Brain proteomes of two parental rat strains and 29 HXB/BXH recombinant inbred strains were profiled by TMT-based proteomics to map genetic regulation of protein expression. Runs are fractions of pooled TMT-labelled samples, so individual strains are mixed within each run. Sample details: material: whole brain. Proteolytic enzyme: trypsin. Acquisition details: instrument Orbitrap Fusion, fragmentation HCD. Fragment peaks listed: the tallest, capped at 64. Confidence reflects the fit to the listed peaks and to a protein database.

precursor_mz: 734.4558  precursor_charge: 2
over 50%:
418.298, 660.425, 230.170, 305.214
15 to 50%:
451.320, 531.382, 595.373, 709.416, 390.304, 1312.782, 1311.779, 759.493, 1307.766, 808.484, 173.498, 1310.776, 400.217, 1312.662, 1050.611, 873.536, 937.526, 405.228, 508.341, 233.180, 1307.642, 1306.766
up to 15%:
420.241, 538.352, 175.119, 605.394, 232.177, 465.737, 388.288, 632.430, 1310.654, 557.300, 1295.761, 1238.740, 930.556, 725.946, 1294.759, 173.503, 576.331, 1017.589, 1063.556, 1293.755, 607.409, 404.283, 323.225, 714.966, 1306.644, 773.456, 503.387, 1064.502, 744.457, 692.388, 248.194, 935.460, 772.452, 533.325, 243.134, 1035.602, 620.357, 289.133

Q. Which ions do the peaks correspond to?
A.
451.32  y1
538.35  y2
595.37  y3
709.42  y4
808.48  y5
937.53  y6
1050.61  y7
418.30  b1
531.38  b2
660.43  b3
759.49  b4
873.54  b5
930.56  b6
1017.59  b7
692.39  y4-NH3
390.30  a1
503.39  a2
632.43  a3
725.95  precursor-NH3++
243.13  internal-LE
305.21  cleaved tag

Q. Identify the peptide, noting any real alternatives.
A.
#1 [TMTpro]-LLEVNGSK[TMTpro] (near certain, 99%)